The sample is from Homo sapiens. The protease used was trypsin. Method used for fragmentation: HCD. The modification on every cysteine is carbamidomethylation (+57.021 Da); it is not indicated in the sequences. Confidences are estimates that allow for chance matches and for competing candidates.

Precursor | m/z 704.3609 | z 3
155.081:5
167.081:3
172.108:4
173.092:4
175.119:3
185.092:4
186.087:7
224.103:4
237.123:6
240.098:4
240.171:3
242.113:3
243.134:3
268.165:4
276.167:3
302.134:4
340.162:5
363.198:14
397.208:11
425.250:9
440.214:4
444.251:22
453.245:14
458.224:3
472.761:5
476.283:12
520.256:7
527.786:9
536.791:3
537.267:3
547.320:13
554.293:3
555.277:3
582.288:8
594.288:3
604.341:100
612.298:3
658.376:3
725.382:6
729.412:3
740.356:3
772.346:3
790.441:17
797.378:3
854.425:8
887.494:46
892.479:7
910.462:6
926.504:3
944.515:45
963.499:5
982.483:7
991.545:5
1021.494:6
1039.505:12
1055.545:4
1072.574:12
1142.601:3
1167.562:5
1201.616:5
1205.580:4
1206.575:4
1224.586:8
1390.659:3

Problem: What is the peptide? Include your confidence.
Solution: GGAPGIEGTGLEQGPSVGAISTR
Confidence: 99%

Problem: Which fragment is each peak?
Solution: internal PG = 155.081, internal PS-H2O = 167.081, y1 = 175.119, internal PS = 185.092, b3 = 186.087, internal GPS-H2O = 224.103, internal GPS = 242.113, internal IE = 243.134, internal PGI = 268.165, y2 = 276.167, b5 = 340.162, y3 = 363.198, internal PGIE = 397.208, a6 = 425.250, y9²⁺ = 444.251, b6 = 453.245, y10²⁺ = 472.761, y4 = 476.283, y11-H2O²⁺ = 527.786, y11²⁺ = 536.791, y5 = 547.320, a7 = 554.293, internal PGIEGT = 555.277, b7 = 582.288, y6 = 604.341, b9 = 740.356, y8 = 790.441, b10 = 797.378, y9 = 887.494, b11 = 910.462, y10-H2O = 926.504, y10 = 944.515, y20²⁺ = 963.499, b12-H2O = 1021.494, b12 = 1039.505, y11-NH3 = 1055.545, y11 = 1072.574, b13 = 1167.562, y12 = 1201.616, b14-H2O = 1206.575, b14 = 1224.586, b16-H2O = 1390.659